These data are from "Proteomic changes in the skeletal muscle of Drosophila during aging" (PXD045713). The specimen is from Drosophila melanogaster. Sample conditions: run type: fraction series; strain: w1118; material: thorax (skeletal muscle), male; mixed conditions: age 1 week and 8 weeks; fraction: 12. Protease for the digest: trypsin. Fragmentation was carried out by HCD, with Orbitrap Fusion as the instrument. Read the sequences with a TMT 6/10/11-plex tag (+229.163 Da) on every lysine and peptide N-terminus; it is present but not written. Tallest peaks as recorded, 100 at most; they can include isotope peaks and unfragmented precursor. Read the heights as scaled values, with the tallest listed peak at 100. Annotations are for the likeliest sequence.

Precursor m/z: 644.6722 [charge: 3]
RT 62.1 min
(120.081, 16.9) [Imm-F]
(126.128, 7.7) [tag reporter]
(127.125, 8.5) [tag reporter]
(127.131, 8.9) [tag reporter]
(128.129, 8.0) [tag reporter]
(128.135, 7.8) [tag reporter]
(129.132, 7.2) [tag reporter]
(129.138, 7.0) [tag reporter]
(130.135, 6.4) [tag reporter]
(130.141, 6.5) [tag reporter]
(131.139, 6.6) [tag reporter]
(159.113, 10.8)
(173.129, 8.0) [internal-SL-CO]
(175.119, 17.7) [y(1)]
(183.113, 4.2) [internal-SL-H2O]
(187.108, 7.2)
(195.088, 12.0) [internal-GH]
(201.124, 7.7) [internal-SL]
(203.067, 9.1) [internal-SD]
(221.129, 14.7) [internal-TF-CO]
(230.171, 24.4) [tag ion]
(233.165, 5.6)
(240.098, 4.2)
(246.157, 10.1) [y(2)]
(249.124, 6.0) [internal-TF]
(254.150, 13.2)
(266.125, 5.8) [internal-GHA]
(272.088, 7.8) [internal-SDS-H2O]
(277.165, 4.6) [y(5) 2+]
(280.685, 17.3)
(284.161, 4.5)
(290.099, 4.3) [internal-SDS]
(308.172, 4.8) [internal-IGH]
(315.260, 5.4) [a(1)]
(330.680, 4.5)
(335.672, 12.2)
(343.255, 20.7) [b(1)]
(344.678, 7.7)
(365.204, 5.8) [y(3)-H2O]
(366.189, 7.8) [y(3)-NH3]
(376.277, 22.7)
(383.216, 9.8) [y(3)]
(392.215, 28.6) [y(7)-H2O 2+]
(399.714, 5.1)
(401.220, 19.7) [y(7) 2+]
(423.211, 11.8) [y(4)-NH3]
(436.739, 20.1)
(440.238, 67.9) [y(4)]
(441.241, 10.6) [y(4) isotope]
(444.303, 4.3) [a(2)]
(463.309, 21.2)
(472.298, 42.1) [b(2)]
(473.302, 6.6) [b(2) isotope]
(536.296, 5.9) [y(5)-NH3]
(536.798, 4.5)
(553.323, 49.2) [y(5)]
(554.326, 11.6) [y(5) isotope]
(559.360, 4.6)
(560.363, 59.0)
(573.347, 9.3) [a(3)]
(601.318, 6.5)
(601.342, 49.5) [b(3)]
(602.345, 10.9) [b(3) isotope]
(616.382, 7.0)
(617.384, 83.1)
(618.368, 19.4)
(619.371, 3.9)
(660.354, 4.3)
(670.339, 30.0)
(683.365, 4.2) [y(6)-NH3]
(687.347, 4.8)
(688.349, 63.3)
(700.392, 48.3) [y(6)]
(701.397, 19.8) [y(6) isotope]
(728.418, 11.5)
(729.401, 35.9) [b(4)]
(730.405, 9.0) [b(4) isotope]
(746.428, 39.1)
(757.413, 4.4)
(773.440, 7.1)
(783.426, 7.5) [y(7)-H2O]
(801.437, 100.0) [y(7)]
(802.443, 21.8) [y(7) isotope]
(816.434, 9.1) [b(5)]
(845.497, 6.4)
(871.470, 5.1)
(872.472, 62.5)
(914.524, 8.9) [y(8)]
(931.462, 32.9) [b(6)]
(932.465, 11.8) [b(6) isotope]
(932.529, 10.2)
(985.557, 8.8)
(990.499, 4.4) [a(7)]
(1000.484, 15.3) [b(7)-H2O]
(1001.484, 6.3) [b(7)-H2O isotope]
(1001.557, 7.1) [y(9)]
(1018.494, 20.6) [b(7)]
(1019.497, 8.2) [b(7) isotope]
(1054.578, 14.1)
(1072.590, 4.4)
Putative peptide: LEEQSDSLTFIGHAR (secure, 99%)
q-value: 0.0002